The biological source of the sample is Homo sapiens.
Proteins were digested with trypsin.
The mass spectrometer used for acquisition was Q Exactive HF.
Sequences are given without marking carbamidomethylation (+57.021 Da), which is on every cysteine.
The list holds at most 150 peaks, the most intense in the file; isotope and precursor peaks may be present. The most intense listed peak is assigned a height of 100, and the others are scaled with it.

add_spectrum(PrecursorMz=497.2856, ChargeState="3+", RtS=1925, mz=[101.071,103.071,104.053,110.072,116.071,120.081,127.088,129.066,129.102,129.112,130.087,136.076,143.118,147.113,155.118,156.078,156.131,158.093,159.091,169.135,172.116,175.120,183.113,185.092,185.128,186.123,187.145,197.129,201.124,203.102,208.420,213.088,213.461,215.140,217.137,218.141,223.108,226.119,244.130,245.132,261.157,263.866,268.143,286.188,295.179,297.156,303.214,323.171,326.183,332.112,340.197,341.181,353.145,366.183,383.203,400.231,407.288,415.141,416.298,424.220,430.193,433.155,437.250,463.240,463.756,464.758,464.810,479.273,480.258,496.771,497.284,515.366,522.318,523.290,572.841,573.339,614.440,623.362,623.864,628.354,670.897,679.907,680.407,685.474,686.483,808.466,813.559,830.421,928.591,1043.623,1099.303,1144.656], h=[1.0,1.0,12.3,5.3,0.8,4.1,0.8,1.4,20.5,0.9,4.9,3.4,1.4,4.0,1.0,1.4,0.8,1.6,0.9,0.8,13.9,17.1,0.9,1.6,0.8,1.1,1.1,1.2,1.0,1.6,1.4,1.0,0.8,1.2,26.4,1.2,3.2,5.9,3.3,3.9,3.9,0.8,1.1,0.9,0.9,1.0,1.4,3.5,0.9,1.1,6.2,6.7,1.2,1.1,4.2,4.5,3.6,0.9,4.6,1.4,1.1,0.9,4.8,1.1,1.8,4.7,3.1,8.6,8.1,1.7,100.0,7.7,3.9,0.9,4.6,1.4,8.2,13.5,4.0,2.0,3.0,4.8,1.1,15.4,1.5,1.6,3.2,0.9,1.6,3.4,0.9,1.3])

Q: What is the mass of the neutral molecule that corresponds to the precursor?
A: Result 1488.835 Da; calc: (m/z − 1.00728) × 3.

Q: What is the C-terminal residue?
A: Arginine, R.

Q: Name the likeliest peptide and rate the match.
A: MLTTDDKAVVLKR, 99%

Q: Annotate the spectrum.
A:
imm M	104.053
imm R	129.112
y1-NH3	158.093
y1	175.120
int. TT-H2O	185.092
int. LT-CO	187.145
int. LT-H2O	197.129
int. TT	203.102
int. LT	215.140
a2	217.137
a2 isotope	218.141
int. DK	244.130
b2	245.132
y2-NH3	286.188
y2	303.214
int. TDD	332.112
y7++	407.288
y3	416.298
b8-NH3++	430.193
int. TTDD	433.155
y8++	464.810
p+++	497.284
y4	515.366
y9++	522.318
y10++	572.841
y10++ isotope	573.339
y5	614.440
y11++	623.362
y11++ isotope	623.864
y12-H2O++	670.897
y12++	679.907
y12++ isotope	680.407
y6	685.474
y6 isotope	686.483
y7	813.559
y8	928.591
y9	1043.623
y10	1144.656

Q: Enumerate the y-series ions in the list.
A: y1, y2, y3, y4, y5, y6, y7, y8, y9, y10, y11 and y12.

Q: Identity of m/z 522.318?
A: The ion y9++ accounts for m/z 522.318: the last 9 residues (DDKAVVLKR), charge 2+.

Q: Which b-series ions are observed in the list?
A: b2.